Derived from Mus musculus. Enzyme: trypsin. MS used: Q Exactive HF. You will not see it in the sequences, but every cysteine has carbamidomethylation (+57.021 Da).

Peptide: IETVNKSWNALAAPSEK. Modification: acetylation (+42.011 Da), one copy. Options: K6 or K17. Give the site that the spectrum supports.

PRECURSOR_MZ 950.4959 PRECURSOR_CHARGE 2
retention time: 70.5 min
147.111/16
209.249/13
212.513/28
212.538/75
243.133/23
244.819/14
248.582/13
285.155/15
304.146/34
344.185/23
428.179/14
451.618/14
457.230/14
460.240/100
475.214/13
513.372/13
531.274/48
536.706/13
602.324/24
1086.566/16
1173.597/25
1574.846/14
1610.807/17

IETVNK[Acetyl]SWNALAAPSEK, with K6 as the site. The evidence from y4 at 460.240, y5 at 531.274 and y11 at 1173.597 fits K6 and not K17.

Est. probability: 99%
Fragment matches:
y4 460.240
y5 531.274
y11 1173.597
y6 602.324
b3 344.185
b2 243.133
y1 147.111
y10 1086.566
internal NK[Acetyl] 285.155